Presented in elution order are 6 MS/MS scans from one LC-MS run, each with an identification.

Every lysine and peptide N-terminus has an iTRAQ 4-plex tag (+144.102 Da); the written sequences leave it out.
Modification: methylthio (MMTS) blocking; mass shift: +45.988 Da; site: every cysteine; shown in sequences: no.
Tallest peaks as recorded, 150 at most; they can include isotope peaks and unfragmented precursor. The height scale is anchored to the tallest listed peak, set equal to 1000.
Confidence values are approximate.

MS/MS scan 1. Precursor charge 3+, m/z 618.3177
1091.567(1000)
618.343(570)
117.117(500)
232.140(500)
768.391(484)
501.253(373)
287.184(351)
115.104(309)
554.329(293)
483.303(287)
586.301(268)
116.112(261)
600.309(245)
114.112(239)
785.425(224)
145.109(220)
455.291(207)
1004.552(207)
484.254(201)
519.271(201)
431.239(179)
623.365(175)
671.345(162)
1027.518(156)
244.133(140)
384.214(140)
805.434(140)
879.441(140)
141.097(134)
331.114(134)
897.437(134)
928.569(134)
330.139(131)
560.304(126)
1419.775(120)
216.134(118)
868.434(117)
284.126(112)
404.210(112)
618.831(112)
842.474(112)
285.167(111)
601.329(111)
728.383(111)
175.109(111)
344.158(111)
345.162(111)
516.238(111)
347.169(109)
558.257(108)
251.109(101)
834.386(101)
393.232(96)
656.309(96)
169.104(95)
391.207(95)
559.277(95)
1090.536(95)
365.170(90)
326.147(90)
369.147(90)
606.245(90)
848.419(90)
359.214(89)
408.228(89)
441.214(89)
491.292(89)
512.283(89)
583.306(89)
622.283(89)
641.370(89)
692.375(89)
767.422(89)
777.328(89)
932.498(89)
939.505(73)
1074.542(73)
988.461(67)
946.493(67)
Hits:
1. AAPVASSGTAEPAVPGNGR (highly likely)
Chemical formula: C75[13C]3H129N24[15N]O27
Bonds covered: 7 of 18
Residues whose order the peaks leave open: A1-A2, P3-V4, A5-S6, S7-G8, A10-E11, P12-N17, G18-R19
Peaks accounted for: {"232.140": "y_2", "767.422": "y_8", "384.214": "y_8(2+)", "484.254": "y_10(2+)", "287.184": "b_2", "483.303": "b_4", "641.370": "b_6", "785.425": "b_8", "879.441": "y_9-17", "623.365": "b_6-18", "939.505": "b_10-18", "145.109": "intact tag", "114.112": "reporter ion", "115.104": "reporter ion", "116.112": "reporter ion", "117.117": "reporter ion"}

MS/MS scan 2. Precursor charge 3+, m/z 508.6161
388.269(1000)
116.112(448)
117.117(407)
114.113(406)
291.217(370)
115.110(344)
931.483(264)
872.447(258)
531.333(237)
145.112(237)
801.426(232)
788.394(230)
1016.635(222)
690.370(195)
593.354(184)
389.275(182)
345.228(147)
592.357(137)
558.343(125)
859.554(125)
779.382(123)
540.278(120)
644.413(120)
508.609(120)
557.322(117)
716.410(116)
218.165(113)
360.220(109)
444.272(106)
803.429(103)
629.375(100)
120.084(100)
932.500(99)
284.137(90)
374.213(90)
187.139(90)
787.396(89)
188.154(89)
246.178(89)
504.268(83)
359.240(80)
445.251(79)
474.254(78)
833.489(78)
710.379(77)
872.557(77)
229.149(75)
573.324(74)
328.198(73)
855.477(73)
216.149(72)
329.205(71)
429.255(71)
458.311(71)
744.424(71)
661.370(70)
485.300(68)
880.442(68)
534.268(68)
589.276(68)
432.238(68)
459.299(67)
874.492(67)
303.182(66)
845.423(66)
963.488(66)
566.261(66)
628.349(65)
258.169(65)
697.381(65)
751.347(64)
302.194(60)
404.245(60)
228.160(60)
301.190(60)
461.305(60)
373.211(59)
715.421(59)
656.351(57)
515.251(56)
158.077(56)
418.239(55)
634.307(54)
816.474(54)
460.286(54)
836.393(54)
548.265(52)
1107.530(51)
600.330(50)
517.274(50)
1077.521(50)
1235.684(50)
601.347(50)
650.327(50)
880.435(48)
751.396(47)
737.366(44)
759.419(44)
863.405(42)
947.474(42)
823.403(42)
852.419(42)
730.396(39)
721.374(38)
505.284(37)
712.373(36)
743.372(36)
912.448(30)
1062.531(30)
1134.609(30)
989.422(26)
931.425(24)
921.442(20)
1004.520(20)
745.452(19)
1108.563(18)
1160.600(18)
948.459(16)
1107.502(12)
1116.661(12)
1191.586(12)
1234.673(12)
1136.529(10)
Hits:
1. REYGETLSVAVR (highly likely)
Chemical formula: C63[13C]3H110N19[15N]O21
Bonds covered: 5 of 11
Residues whose order the peaks leave open: R1-G4, S8-V9, A10-R12
Peaks accounted for: {"345.228": "y_3", "531.333": "y_5", "644.413": "y_6", "745.452": "y_7", "874.492": "y_8", "650.327": "b_4", "779.382": "b_5", "880.435": "b_6", "328.198": "y_3-17", "863.405": "b_6-17", "1062.531": "b_8-18", "114.113": "reporter ion", "115.110": "reporter ion", "116.112": "reporter ion", "117.117": "reporter ion"}

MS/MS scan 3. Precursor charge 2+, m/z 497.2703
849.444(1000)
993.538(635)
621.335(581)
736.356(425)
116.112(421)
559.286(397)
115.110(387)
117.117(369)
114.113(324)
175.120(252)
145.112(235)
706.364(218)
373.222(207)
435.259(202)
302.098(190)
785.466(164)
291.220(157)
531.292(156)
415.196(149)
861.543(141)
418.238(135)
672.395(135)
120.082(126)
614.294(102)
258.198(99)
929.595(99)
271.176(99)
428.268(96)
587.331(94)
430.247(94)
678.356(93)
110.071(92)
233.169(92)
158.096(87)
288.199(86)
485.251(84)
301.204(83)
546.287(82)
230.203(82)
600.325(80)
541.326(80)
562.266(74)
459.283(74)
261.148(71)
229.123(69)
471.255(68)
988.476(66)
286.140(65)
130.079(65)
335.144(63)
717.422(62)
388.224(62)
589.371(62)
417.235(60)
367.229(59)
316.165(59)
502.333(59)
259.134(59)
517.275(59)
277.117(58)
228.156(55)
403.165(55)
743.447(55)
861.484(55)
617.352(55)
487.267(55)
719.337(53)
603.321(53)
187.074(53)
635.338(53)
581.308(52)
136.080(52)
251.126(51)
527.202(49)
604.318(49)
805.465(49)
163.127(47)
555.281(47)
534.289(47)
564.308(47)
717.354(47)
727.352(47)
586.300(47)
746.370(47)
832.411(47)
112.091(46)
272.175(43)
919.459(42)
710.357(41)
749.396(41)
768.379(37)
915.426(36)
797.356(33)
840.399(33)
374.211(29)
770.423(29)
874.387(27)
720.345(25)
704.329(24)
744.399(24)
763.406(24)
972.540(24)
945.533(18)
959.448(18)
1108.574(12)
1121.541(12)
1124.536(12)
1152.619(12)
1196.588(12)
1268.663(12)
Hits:
1. LDGEFLR (almost certain)
Chemical formula: C42[13C]3H72N11[15N]O13
Bonds covered: 6 of 6
Residues whose order the peaks leave open: none
Peaks accounted for: {"175.120": "y_1", "288.199": "y_2", "564.308": "y_4", "621.335": "y_5", "736.356": "y_6", "258.198": "b_1", "373.222": "b_2", "430.247": "b_3", "559.286": "b_4", "706.364": "b_5", "271.176": "y_2-17", "418.238": "y_3-17", "603.321": "y_5-18", "719.337": "y_6-17", "230.203": "a_1", "531.292": "a_4", "678.356": "a_5", "302.098": "DGE internal", "120.082": "imm F", "114.113": "reporter ion", "115.110": "reporter ion", "116.112": "reporter ion", "117.117": "reporter ion", "720.345": "y_6-17 13C"}

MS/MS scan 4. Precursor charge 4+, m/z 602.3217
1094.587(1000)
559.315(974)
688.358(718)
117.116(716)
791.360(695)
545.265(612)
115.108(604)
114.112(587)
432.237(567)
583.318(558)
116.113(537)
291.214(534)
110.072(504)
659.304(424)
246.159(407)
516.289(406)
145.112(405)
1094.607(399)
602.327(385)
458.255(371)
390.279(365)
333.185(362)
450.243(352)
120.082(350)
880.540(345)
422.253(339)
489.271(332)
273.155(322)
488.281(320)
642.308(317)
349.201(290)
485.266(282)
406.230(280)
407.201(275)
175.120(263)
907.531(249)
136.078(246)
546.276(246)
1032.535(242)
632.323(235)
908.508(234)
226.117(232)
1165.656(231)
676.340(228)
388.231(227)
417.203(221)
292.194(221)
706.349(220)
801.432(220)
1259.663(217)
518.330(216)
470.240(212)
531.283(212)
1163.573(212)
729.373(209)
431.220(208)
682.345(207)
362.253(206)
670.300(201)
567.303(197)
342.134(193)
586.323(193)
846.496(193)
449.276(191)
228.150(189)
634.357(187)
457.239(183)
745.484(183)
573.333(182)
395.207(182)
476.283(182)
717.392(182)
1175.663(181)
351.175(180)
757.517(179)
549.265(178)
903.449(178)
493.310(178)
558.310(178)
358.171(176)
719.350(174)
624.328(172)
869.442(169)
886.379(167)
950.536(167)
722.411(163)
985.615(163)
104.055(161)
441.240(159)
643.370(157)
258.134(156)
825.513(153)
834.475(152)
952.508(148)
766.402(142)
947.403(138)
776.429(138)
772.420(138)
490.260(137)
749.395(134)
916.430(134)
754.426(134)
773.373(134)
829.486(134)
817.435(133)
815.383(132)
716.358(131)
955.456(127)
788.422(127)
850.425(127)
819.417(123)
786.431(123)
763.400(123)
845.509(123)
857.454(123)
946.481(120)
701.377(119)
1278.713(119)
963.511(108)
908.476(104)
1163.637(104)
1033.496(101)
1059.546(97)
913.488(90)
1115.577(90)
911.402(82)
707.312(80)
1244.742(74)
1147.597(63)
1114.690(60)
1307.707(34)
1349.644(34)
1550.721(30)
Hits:
1. LKNTYADALPQMINPDTGR (highly likely)
Chemical formula: C99[13C]6H172N28[15N]2O32S
Bonds covered: 9 of 18
Residues whose order the peaks leave open: L1-T4, Y5-D7, P10-Q11, M12-I13, P15-D16, T17-G18
Peaks accounted for: {"175.120": "y_1", "333.185": "y_3", "545.265": "y_5", "659.304": "y_6", "903.449": "y_8", "745.484": "b_4", "1094.607": "b_7", "1165.656": "b_8", "583.318": "b_8(2+)", "1278.713": "b_9", "104.055": "imm M", "136.078": "imm Y", "114.112": "reporter ion", "115.108": "reporter ion", "116.113": "reporter ion", "117.116": "reporter ion"}

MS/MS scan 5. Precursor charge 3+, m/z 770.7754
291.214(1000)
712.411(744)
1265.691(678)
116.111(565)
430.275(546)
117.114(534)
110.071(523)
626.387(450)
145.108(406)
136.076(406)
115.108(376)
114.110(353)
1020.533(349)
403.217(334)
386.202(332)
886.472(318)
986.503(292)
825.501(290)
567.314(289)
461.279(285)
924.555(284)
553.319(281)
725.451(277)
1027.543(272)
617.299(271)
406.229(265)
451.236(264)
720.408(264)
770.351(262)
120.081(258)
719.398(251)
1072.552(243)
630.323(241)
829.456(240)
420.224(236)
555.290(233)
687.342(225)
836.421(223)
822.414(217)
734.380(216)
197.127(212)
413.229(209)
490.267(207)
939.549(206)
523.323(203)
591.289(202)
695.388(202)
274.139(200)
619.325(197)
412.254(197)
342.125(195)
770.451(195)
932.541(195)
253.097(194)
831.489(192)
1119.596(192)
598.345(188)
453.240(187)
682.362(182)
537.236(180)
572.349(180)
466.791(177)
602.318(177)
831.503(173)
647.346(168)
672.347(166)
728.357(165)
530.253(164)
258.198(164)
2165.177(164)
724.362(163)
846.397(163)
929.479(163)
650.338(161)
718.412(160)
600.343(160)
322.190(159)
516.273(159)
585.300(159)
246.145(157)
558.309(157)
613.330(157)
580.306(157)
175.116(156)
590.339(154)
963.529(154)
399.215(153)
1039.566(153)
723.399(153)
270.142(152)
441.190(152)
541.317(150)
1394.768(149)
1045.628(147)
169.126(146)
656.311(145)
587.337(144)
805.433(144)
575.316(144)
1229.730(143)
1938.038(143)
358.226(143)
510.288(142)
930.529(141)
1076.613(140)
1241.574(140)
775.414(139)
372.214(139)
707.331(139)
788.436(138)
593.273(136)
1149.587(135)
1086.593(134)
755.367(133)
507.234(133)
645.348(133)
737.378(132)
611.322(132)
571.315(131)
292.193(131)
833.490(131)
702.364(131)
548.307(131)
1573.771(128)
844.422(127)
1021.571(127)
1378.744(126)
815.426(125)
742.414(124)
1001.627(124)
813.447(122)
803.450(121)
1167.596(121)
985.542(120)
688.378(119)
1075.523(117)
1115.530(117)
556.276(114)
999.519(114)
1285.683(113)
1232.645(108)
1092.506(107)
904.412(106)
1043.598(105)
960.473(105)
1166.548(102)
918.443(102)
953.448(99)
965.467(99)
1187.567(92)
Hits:
1. ESSKLVLPEDVLPVLPMR (highly likely)
Chemical formula: C99[13C]6H180N24[15N]2O29S
Bonds covered: 9 of 17
Residues whose order the peaks leave open: E1-K4, P8-D10, P13-L15, P16-M17
Peaks accounted for: {"175.116": "y_1", "403.217": "y_3", "712.411": "y_6", "825.501": "y_7", "924.555": "y_8", "1265.691": "y_11", "1378.744": "y_12", "720.408": "b_4", "833.490": "b_5", "932.541": "b_6", "466.791": "b_6(2+)", "1045.628": "b_7", "523.323": "b_7(2+)", "598.345": "y_5-17", "695.388": "y_6-17", "1021.571": "y_9-18", "420.224": "a_3", "145.108": "intact tag", "114.110": "reporter ion", "115.108": "reporter ion", "116.111": "reporter ion", "117.114": "reporter ion"}

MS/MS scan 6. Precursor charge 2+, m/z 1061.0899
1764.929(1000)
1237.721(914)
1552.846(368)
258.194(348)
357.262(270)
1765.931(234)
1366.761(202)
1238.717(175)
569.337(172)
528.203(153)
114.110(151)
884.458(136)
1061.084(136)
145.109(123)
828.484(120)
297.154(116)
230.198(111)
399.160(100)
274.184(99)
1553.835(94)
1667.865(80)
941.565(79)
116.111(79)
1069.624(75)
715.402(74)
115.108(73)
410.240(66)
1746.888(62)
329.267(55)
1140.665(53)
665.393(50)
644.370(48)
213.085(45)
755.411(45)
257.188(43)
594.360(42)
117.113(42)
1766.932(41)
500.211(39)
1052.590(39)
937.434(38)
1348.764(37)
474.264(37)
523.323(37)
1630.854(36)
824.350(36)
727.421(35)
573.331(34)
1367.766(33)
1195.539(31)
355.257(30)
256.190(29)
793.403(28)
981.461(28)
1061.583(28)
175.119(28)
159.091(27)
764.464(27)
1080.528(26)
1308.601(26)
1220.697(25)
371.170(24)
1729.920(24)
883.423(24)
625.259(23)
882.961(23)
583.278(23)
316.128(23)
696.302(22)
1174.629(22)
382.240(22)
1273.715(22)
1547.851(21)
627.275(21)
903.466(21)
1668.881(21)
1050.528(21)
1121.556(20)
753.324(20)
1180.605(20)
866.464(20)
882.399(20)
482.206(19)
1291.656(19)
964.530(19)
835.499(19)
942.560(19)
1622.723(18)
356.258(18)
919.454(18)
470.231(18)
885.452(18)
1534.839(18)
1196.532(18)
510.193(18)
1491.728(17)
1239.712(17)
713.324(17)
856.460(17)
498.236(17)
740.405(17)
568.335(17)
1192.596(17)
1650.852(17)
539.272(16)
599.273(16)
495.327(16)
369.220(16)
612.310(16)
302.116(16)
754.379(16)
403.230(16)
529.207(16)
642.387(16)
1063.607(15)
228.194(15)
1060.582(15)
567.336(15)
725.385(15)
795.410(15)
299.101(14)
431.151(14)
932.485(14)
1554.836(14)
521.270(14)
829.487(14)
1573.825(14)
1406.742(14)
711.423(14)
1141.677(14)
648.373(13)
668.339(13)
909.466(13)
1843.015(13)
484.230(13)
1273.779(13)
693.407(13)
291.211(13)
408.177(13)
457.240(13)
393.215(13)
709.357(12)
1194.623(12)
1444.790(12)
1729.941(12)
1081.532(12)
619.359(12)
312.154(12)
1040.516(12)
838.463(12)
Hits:
1. LVPDWEPAQILAAVAEVR (almost certain)
Chemical formula: C95[13C]3H157N24[15N]O27
Bonds covered: 17 of 17
Residues whose order the peaks leave open: none
Peaks accounted for: {"175.119": "y_1", "274.184": "y_2", "403.230": "y_3", "474.264": "y_4", "573.331": "y_5", "644.370": "y_6", "715.402": "y_7", "828.484": "y_8", "941.565": "y_9", "1069.624": "y_10", "1140.665": "y_11", "1237.721": "y_12", "619.359": "y_12(2+)", "1366.761": "y_13", "1552.846": "y_14", "1667.865": "y_15", "1764.929": "y_16", "882.961": "y_16(2+)", "932.485": "y_17(2+)", "258.194": "b_1", "357.262": "b_2", "569.337": "b_4", "755.411": "b_5", "884.458": "b_6", "1180.605": "b_9", "457.240": "y_4-17", "1220.697": "y_12-17", "1348.764": "y_13-18", "1534.839": "y_14-18", "1650.852": "y_15-17", "1746.888": "y_16-18", "866.464": "b_6-18", "1630.854": "b_14-17", "230.198": "a_1", "329.267": "a_2", "727.421": "a_5", "856.460": "a_6", "1052.590": "prec-17(2+)", "1061.084": "prec(2+)", "213.085": "PD internal", "297.154": "PAQ internal", "312.154": "VPD internal", "316.128": "WE internal", "399.160": "PDW internal", "410.240": "PAQI internal", "431.151": "DWE internal", "523.323": "PAQIL internal", "528.203": "PDWE internal", "594.360": "PAQILA internal", "625.259": "PDWEP internal", "159.091": "imm W", "145.109": "intact tag", "114.110": "reporter ion", "115.108": "reporter ion", "116.111": "reporter ion", "117.113": "reporter ion", "529.207": "PDWE internal 13C", "829.487": "y_8 13C", "1061.583": "prec(2+) 13C", "1141.677": "y_11 13C", "1238.717": "y_12 13C", "1239.712": "y_12 13C2", "1367.766": "y_13 13C", "1668.881": "y_15 13C", "1765.931": "y_16 13C", "1766.932": "y_16 13C2"}

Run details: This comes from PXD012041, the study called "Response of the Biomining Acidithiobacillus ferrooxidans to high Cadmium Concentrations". In terms of species, the sample is from Acidithiobacillus ferrooxidans ATCC 53993. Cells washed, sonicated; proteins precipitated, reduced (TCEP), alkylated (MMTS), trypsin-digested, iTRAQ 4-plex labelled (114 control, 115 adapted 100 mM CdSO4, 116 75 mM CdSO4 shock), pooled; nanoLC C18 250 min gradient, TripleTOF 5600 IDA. Recorded for this sample: strain: ATCC 53993; material: cells; itraq mix: control (114), adapted to 100 mM CdSO4 (115), 60 min shock in 75 mM CdSO4 (116). For digestion, trypsin was used. What were the spectra measured on? TripleTOF 5600.